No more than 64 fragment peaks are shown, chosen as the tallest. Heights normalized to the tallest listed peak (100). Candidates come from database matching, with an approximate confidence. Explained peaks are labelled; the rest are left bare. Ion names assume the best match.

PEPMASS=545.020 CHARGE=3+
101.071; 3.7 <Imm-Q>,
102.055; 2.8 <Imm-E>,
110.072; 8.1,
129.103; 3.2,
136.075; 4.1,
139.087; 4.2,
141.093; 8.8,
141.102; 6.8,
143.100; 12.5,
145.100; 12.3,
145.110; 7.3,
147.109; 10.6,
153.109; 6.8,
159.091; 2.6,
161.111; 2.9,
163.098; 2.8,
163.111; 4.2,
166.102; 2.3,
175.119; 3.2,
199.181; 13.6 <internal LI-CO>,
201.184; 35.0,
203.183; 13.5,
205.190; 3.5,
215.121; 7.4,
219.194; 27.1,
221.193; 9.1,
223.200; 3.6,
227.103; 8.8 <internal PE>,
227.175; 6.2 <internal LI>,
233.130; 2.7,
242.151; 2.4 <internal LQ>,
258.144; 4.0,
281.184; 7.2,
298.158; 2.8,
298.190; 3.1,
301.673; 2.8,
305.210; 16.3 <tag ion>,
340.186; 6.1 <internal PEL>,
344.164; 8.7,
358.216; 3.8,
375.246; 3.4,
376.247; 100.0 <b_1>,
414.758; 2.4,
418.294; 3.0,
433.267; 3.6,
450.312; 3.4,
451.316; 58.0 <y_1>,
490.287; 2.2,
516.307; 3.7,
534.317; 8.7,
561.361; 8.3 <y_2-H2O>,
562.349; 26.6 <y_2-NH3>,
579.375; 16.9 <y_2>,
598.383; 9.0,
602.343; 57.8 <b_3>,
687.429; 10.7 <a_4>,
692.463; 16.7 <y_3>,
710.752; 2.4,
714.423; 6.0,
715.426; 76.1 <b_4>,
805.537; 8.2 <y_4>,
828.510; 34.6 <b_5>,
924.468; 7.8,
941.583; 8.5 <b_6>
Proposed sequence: [iTRAQ8plex]-APELILLQK[iTRAQ8plex] (prob. 0.99)
Mods: an iTRAQ 8-plex tag on the N-terminus and an iTRAQ 8-plex tag on K9
Formula: C62[13C]14H133N17[15N]2O19
Theoretical neutral mass: 1632.0436 Da
Explained intensity: 62%
Cleavages seen: 7 of 8
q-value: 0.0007
From protein: Protein kinase domain-containing protein (PCOR1329_LOCUS84412, A0ABN9YFA2)
Position in protein: 321-329

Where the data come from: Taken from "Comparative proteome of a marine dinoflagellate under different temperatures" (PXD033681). The sample derives from Prorocentrum donghaiense. enzyme=trypsin. MS/MS on Q Exactive, fragmentation by HCD.